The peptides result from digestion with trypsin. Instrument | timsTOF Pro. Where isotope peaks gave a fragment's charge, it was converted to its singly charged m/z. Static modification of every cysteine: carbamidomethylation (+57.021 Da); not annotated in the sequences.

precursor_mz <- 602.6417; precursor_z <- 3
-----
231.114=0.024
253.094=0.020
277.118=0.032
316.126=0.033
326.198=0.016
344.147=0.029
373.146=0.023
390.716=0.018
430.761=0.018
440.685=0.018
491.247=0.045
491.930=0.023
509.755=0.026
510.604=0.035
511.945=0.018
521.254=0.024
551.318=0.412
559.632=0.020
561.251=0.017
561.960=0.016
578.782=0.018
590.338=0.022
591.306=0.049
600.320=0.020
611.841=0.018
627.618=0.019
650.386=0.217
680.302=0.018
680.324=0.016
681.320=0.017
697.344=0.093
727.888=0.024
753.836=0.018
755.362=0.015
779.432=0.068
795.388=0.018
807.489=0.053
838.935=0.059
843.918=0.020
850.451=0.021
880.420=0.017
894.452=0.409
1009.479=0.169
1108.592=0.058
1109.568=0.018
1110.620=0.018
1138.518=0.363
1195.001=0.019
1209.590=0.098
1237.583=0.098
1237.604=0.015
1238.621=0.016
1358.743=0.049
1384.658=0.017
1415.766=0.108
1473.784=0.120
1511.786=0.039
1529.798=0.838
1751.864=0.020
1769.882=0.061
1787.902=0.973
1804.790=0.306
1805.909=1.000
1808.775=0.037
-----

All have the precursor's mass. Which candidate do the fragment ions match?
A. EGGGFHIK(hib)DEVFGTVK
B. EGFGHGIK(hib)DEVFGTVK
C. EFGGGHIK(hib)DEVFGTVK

C (EFGGGHIK(hib)DEVFGTVK).

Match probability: 0.90
Marked peaks:
prec 1805.909
y(14) 1529.798
y(5) 551.318
y(8) 894.452
b(10)-H2O 1138.518
y(6) 650.386
b(9)-H2O 1009.479
y(12) 1415.766
b(11)-H2O 1237.583
y(7) 779.432
y(15)^2+ 838.935
y(9) 1108.592
y(11) 1358.743
y(14)-H2O 1511.786
y(14)^3+ 510.604
b(3)-H2O 316.126
b(2) 277.118
int. DEV 344.147
y(13)-H2O^2+ 727.888
b(4)-H2O 373.146
b(12)-H2O 1384.658
b(7)-H2O 680.324